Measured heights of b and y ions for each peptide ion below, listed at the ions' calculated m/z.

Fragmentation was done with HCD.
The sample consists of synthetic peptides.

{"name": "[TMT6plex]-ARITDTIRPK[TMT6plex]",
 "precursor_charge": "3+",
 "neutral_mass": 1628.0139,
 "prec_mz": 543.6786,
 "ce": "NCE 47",
 "moz": [229.1579, 237.1679, 301.2073, 336.2237, 371.7605, 376.2757, 393.7372, 422.2843, 444.2610, 457.3084, 473.3285, 500.8031, 530.3217, 578.8536, 586.8636, 671.4402, 786.4671, 887.5148, 1000.5989, 1059.6360, 1253.7527],
 "relInt": [7, 7, 12, 2, 3, 41, 36, 37, 8, 10, 100, 2, 5, 3, 3, 8, 34, 6, 5, 3, 2],
 "ion": ["b2^2+", "y2^2+", "b1", "b4^2+", "y4^2+", "y1", "b5^2+", "y5^2+", "b6^2+", "b2", "y2", "b7^2+", "y7^2+", "b8^2+", "y8^2+", "b4", "b5", "b6", "b7", "y7", "b9"]}

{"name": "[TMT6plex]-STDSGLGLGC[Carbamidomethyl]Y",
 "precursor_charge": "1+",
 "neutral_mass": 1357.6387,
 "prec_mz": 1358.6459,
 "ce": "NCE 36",
 "moz": [317.2022, 342.1118, 399.1333, 418.2499, 533.2769, 620.3089, 677.3303, 790.4144, 847.4359, 960.5200, 1017.5414, 1177.5720],
 "relInt": [19, 4, 2, 10, 100, 31, 74, 40, 71, 14, 9, 3],
 "ion": ["b1", "y2", "y3", "b2", "b3", "b4", "b5", "b6", "b7", "b8", "b9", "b10"]}

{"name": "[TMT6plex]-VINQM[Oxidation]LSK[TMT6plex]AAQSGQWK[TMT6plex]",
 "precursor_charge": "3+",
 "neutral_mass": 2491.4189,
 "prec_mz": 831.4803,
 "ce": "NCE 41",
 "moz": [329.2386, 376.2757, 442.3227, 556.3656, 562.3550, 684.4242, 690.4136, 731.4326, 747.4351, 774.9485, 831.4596, 834.4671, 873.5029, 962.5257, 1033.5629, 1104.6000],
 "relInt": [100, 88, 35, 27, 35, 26, 9, 8, 19, 5, 49, 22, 5, 10, 13, 11],
 "ion": ["b1", "y1", "b2", "b3", "y2", "b4", "y3", "y9^2+", "y4", "y10^2+", "b5", "y5", "b12^2+", "y6", "y7", "y8"]}

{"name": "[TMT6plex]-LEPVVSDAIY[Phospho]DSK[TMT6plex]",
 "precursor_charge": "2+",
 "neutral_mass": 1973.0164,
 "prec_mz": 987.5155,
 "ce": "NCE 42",
 "moz": [343.2543, 376.2757, 463.3078, 472.2969, 569.3496, 578.3347, 668.4180, 767.4865, 821.3644, 854.5185, 934.4484, 969.5454, 1005.4855, 1040.5825, 1120.5125, 1153.6666, 1207.5446, 1306.6129],
 "relInt": [85, 37, 88, 100, 26, 19, 33, 15, 14, 7, 5, 24, 15, 8, 2, 4, 8, 3],
 "ion": ["b1", "y1", "y2", "b2", "b3", "y3", "b4", "b5", "y4", "b6", "y5", "b7", "y6", "b8", "y7", "b9", "y8", "y9"]}

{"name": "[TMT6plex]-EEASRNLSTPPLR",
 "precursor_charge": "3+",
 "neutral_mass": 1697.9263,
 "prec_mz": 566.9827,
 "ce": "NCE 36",
 "moz": [175.1190, 241.6579, 288.2030, 292.1818, 359.2128, 385.2558, 401.7165, 458.7379, 482.3085, 488.2554, 515.2800, 527.3118, 558.7960, 559.2925, 570.8278, 583.3562, 606.3464, 609.3198, 646.3245, 657.8462, 670.3882, 670.8677, 706.3726, 762.9146, 783.4723, 802.4257, 897.5153, 1116.5847, 1217.6323, 1340.7281],
 "relInt": [95, 11, 1, 2, 11, 7, 27, 17, 51, 18, 8, 2, 15, 26, 2, 17, 23, 100, 13, 12, 42, 20, 27, 50, 16, 1, 22, 2, 4, 2],
 "ion": ["y1", "y4^2+", "y2", "y5^2+", "b1", "y3", "b5^2+", "b6^2+", "y4", "b2", "b7^2+", "y9^2+", "b8^2+", "b3", "y10^2+", "y5", "y11^2+", "b9^2+", "b4", "b10^2+", "y6", "y12^2+", "b11^2+", "b12^2+", "y7", "b5", "y8", "b8", "b9", "y12"]}

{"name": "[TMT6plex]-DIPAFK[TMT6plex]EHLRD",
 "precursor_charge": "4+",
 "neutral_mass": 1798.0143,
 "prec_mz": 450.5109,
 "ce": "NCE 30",
 "moz": [270.6481, 290.1459, 335.1694, 342.8680, 345.1971, 391.8908, 403.2299, 415.5698, 447.9207, 458.2812, 466.2711, 485.6154, 513.7983, 540.2889, 555.3340, 565.8524, 587.3325, 622.8511, 626.3711, 630.3737, 669.3315, 671.3774, 773.4395],
 "relInt": [9, 4, 3, 4, 26, 10, 15, 1, 21, 100, 2, 2, 41, 21, 2, 19, 59, 42, 37, 18, 15, 17, 1],
 "ion": ["y4^2+", "y2", "y5^2+", "y6^3+", "b1", "y7^3+", "y3", "y8^3+", "y9^3+", "b2", "b8^3+", "y10^3+", "y6^2+", "y4", "b3", "b6^2+", "y7^2+", "y8^2+", "b4", "b7^2+", "y5", "y9^2+", "b5"]}

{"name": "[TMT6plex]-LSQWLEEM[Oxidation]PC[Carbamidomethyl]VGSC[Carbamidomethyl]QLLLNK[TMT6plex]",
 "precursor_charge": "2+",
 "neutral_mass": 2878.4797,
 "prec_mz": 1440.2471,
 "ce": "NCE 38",
 "moz": [343.2543, 376.2757, 430.2863, 490.3187, 558.3448, 603.4027, 744.4242, 829.5709, 857.5082, 957.6295, 986.5508, 1115.5934, 1117.6600, 1204.6921, 1261.7136, 1360.7820, 1617.8654],
 "relInt": [45, 66, 41, 82, 100, 73, 88, 30, 68, 11, 81, 88, 14, 8, 26, 6, 19],
 "ion": ["b1", "y1", "b2", "y2", "b3", "y3", "b4", "y5", "b5", "y6", "b6", "b7", "y7", "y8", "y9", "y10", "y12"]}

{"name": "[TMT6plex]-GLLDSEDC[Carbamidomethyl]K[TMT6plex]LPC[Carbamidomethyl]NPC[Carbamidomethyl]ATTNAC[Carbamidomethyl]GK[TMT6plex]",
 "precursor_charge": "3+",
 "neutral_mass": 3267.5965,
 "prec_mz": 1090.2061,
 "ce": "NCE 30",
 "moz": [593.3278, 628.3867, 654.8156, 738.8921, 795.4341, 840.3787, 879.4556, 923.9758, 959.4883, 980.5032, 980.9973, 1051.5404, 1075.5497, 1145.0575, 1155.5649, 1308.6238, 1321.1157, 1589.8610, 1679.7501],
 "relInt": [12, 38, 12, 38, 100, 25, 12, 12, 38, 25, 62, 12, 12, 12, 38, 50, 38, 12, 25],
 "ion": ["y3", "b4", "y10^2+", "b9^2+", "b10^2+", "y13^2+", "y6", "b12^2+", "b7", "y7", "b13^2+", "y8", "y15^2+", "b16^2+", "y16^2+", "y10", "y19^2+", "b10", "y13"]}

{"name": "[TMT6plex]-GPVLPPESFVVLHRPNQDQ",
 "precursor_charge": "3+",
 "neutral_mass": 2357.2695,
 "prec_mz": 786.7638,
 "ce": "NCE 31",
 "moz": [147.0764, 287.1917, 447.7125, 483.3128, 504.2545, 553.7887, 596.3969, 601.2576, 603.3229, 676.8571, 693.4497, 720.3731, 757.3588, 801.4663, 833.4208, 879.5168, 881.9472, 894.4177, 919.5450, 985.0647, 1006.5771, 1007.5017, 1106.5702, 1153.6455, 1205.6385, 1252.7139, 1351.7823, 1439.7390, 1464.8663, 1665.8344],
 "relInt": [3, 3, 7, 19, 3, 4, 100, 7, 3, 2, 2, 3, 15, 2, 2, 10, 13, 30, 5, 1, 9, 20, 21, 7, 8, 4, 1, 2, 2, 2],
 "ion": ["y1", "b1", "y7^2+", "b3", "y8^2+", "y9^2+", "b4", "y5", "y10^2+", "y11^2+", "b5", "y12^2+", "y6", "b13^2+", "y14^2+", "b14^2+", "y15^2+", "y7", "b7", "b16^2+", "b8", "y8", "y9", "b9", "y10", "b10", "b11", "y12", "b12", "y14"]}